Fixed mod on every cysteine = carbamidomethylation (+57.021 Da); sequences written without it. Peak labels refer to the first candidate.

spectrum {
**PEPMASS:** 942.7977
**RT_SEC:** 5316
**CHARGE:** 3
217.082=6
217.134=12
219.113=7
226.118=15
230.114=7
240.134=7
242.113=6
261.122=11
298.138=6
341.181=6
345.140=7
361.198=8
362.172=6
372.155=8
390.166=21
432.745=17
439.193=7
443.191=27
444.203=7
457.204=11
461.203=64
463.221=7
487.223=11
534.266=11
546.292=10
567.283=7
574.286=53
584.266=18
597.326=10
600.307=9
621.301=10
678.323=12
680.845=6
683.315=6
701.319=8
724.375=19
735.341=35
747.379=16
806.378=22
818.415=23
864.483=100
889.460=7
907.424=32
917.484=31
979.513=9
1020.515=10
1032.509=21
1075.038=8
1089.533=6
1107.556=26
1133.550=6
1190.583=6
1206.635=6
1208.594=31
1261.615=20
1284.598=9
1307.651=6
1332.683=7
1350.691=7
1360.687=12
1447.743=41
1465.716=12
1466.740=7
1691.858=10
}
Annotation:
  534.266 y5
  621.301 y6
  678.323 y7
  735.341 y8
  806.378 y9
  907.424 y10
  1020.515 y11
  1107.556 y12
  1208.594 y13
  1307.651 y14
  1465.716 y16
  487.223 b4
  600.307 b5
  747.379 b6
  818.415 b7
  917.484 b8
  1032.509 b9
  1133.550 b10
  567.283 b10^2+
  1261.615 b11
  1360.687 b12
  680.845 b12^2+
  1089.533 y12-18
  1190.583 y13-18
  1332.683 a12
  217.082 int DT
  219.113 int FA
  230.114 int TQ
  345.140 int DTQ
Peptide matches:
  SRQDLFAVDTQVGTVTSLTAGGSGGSWK via the M+1 peak | 40%
Neutral mass: 2825.371 Da (M+1 peak)

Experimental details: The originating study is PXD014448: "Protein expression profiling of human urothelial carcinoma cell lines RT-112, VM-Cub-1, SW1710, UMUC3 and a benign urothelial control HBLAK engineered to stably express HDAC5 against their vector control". Taxon: Homo sapiens. Conditions of this sample: strain: UM-UC-3; material: cultured cells; genotype: empty vector control; health: urothelial carcinoma; medium: DMEM GlutaMAX with 10% fetal calf serum. Protease: trypsin. Fragmentation was carried out by HCD, with Q Exactive as the instrument.